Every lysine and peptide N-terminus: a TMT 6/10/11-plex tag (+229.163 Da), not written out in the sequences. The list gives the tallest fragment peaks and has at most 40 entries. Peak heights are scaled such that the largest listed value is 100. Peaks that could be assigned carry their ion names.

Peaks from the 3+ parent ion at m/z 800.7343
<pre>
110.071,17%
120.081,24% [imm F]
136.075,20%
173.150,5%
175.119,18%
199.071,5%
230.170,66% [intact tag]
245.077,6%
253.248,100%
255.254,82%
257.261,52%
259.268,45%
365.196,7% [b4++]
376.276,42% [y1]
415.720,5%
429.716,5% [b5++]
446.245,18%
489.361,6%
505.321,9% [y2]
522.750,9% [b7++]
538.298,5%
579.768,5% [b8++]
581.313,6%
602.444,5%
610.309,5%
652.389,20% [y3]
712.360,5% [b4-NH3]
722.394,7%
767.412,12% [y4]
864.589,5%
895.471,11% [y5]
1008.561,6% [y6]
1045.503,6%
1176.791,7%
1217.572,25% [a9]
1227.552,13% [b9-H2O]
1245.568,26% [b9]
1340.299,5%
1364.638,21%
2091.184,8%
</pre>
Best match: NNRDEGENSFLQDFEK
Reliability: 0.99
Formula: C97[13C]8H160N26[15N]2O36
Precursor mass error: +2.1 ppm
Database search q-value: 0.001
Precursor neutral mass: 2399.181 Da
Order not fixed by the main ion series: N1-D4, G6-E7

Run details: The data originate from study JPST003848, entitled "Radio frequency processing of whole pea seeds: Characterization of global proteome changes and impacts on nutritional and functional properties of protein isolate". Organism: Lathyrus oleraceus subsp. oleraceus. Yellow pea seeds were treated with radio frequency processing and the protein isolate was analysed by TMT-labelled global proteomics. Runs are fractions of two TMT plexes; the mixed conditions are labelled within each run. Recorded for this sample: material: seed protein isolate. For digestion, trypsin was used. Spectra from Q Exactive.